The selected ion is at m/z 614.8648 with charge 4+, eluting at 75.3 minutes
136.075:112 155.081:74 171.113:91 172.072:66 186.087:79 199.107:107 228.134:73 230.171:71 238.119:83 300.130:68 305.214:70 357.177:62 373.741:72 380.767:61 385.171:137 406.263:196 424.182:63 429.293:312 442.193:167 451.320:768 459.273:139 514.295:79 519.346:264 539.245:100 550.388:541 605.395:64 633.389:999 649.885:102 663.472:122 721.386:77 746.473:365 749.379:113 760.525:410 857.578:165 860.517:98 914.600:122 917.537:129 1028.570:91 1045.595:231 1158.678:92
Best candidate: [+304.2071]-TLNINGQIPTGEGPPLVK[+304.2071]
Probability: 0.99
Also possible: none in contention
Mods: a TMTpro tag on the N-terminus and a TMTpro tag on K18
Monoisotopic mass: 2455.4296 Da
Precursor mass error: +0.2 ppm
Share of listed intensity explained: 88%
Bonds covered: 14 of 17
Protein match: Protein 4.1 (EPB41, P11171)
Stretches of unproven order: P9-E12
Ion assignments: GP internal = 155.08, PT-CO internal = 171.11, NG internal = 172.07, GQ internal = 186.09, PT internal = 199.11, LN internal = 228.13, NGQ internal = 300.13, intact tag = 305.21, y4++ = 380.77, PTGE internal = 385.17, b1 = 406.26, y5++ = 429.29, PTGEG internal = 442.19, y1 = 451.32, b2 = 519.35, PTGEGP internal = 539.25, y2 = 550.39, a3 = 605.40, b3 = 633.39, y10++ = 649.89, y3 = 663.47, b4 = 746.47, y4 = 760.53, y5 = 857.58, b5 = 860.52, y6 = 914.60, b6 = 917.54, b7-NH3 = 1028.57, b7 = 1045.60, b8 = 1158.68

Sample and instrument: Sample organism: Homo sapiens. Recorded for this sample: material: cells. Peptides were generated by digestion with trypsin. Acquired with HCD fragmentation.